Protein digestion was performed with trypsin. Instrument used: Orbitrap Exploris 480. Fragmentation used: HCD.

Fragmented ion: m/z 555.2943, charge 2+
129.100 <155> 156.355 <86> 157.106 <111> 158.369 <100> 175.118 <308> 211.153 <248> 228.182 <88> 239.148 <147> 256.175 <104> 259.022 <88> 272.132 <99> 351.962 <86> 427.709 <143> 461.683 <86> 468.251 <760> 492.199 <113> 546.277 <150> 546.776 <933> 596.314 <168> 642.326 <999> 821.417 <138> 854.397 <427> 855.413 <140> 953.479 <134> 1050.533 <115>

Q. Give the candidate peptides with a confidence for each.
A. RVPDAGPQNR
Conf.: secure, 99%

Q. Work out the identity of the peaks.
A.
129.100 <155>[?] 156.355 <86>[?] 157.106 <111>[y1-H2O] 158.369 <100>[?] 175.118 <308>[y1] 211.153 <248>[?] 228.182 <88>[a2] 239.148 <147>[b2-NH3] 256.175 <104>[b2] 259.022 <88>[?] 272.132 <99>[y2-NH3] 351.962 <86>[?] 427.709 <143>[y8^2] 461.683 <86>[?] 468.251 <760>[b4] 492.199 <113>[?] 546.277 <150>[p-H2O^2] 546.776 <933>[p-NH3^2] 596.314 <168>[b6] 642.326 <999>[y6] 821.417 <138>[b8] 854.397 <427>[y8] 855.413 <140>[?] 953.479 <134>[y9] 1050.533 <115>[?]

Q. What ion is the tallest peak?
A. Identity of m/z 642.326: y6 - the last 6 residues (AGPQNR), charge 1+.